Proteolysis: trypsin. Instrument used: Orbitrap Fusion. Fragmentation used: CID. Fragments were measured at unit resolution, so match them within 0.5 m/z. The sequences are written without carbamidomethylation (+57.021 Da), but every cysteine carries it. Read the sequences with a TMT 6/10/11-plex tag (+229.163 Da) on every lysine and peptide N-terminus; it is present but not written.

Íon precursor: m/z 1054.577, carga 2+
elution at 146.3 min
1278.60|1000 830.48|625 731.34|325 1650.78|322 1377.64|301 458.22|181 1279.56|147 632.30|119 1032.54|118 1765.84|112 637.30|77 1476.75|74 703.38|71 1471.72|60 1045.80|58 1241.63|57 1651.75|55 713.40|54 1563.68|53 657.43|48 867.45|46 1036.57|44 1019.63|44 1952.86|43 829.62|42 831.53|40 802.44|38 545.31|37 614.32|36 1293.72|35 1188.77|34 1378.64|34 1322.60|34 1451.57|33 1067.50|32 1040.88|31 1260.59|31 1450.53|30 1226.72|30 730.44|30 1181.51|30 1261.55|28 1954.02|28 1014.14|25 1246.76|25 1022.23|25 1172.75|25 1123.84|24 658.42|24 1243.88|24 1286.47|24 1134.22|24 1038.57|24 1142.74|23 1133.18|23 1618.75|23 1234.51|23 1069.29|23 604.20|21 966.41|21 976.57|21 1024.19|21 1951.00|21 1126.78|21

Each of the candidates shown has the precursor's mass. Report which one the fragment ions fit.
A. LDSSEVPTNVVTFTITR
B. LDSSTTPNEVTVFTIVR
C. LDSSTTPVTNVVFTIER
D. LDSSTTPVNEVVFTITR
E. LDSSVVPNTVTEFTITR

Chosen: E (LDSSVVPNTVTEFTITR). The counts of b and y ions that match are 11 for A, 8 for B, 7 for C, 10 for D and 20 for E.

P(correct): 99%
Peak identities:
m/z 458.22: b2
m/z 545.31: b3
m/z 604.20: a4
m/z 614.32: b4-H2O
m/z 632.30: b4
m/z 637.30: y5
m/z 703.38: a5
m/z 713.40: b5-H2O
m/z 731.34: b5
m/z 802.44: a6
m/z 830.48: b6
m/z 831.53: b6 isotope
m/z 867.45: y7
m/z 966.41: y8
m/z 1067.50: y9
m/z 1181.51: y10
m/z 1241.63: b10
m/z 1260.59: y11-H2O
m/z 1278.60: y11
m/z 1279.56: y11 isotope
m/z 1377.64: y12
m/z 1378.64: y12 isotope
m/z 1471.72: b12
m/z 1476.75: y13
m/z 1563.68: y14
m/z 1618.75: b13
m/z 1650.78: y15
m/z 1651.75: y15 isotope
m/z 1765.84: y16